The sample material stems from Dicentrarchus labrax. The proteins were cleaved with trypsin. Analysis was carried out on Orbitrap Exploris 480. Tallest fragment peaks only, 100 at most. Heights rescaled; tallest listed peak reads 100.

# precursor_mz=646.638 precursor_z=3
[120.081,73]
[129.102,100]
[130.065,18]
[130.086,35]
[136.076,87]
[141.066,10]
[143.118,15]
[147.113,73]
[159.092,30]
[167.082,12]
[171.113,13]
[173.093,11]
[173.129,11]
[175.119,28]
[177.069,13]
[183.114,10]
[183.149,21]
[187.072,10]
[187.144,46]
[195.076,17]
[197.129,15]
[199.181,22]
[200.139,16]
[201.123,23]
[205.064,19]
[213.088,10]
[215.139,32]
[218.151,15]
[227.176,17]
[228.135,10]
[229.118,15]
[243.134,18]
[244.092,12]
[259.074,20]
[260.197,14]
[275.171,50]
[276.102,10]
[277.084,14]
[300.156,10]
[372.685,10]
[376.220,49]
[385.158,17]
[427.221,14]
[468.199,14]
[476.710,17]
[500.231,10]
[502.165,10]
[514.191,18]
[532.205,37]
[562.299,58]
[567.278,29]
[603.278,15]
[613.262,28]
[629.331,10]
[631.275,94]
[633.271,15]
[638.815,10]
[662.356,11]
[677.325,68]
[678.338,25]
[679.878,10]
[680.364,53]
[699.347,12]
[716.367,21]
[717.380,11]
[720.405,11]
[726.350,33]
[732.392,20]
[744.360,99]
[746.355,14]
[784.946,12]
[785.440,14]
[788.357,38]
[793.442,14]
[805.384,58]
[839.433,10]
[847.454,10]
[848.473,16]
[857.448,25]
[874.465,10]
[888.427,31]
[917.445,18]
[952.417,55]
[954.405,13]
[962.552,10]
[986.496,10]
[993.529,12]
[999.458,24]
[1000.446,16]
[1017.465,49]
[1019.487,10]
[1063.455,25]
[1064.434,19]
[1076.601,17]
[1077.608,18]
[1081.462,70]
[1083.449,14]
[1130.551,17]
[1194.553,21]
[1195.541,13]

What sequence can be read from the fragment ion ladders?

A neutral mass of 1936.892 Da follows from the precursor at m/z 646.638 with charge 3+.

y series, read from the C-terminus, beginning at water plus a proton (19.018):
y1 147.113: +128.095 = K
y2 218.151: +71.038 = A
y3 275.171: +57.020 = G
y4 376.220: +101.049 = T
y5 562.299: +186.079 = W
y6 677.325: +115.026 = D
y7 805.384: +128.059 = Q
y8 952.417: +147.033 = M(+15.99)
y9 1081.462: +129.045 = E
y10 1194.553: +113.091 = L/I
From the last y ion up to MH+: 743.35 = a gap that this step does not resolve

From a start of one proton (1.007), the b ions read from the N-terminal end:
b2 205.064: +204.057 = possibly G + M(+15.99)
b(n) 532.205: +327.141 = a gap that this step does not resolve
b(n) 631.275: +99.070 = V
b(n) 744.360: +113.085 = L/I
b(n) 857.448: +113.088 = L/I
b(n) 986.496: +129.048 = E

Sequence with mass gaps: <204.057><327.141>VLLEM[Oxidation]QDWTGAK. I and L are not distinguished.

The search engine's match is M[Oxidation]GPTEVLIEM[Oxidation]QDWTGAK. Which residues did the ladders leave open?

204.057: M[Oxidation]G, 204.057 by calculation
327.141: PTE, 327.143 by calculation
Peptide mass: 1936.891 Da (calculated).

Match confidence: 99%
Fragment matches: 129.102 y1-H2O+ | 744.360 b7+ | 631.275 b6+ | 147.113 y1+ | 1081.462 y9+ | 677.325 y6+ | 805.384 y7+ | 562.299 y5+ | 952.417 y8+ | 680.364 b7-CH4SO+ | 275.171 y3+ | 376.220 y4+ | 1017.465 y9-CH4SO+ | 788.357 y7-NH3+ | 532.205 b5+ | 130.086 y1-NH3+ | 726.350 b7-H2O+ | 215.139 internal IE-CO | 888.427 y8-CH4SO+ | 159.092 immonium W | 567.278 b6-CH4SO+ | 613.262 b6-H2O+ | 1063.455 y9-H2O+ | 857.448 b8+ | 201.123 y2-NH3+ | 199.181 internal LI-CO | 1194.553 y10+ | 716.367 a7+ | 259.074 internal EM[Oxidation]-H2O | 1064.434 y9-NH3+ | 205.064 b2+ | 243.134 internal IE | 514.191 b5-H2O+ | 1130.551 y10-CH4SO+ | 385.158 b4-H2O+ | 476.710 y8++ | 227.176 internal LI | 200.139 y2-H2O+ | 218.151 y2+ | 603.278 a6+ | 229.118 internal EV | 277.084 internal EM[Oxidation] | 427.221 internal PTEV | 468.199 y8-NH3++ | 793.442 b8-CH4SO+ | 177.069 a2+ | 244.092 internal QD | 986.496 b9+ | 276.102 internal M[Oxidation]Q | 141.066 b2-CH4SO+ | 839.433 b8-H2O+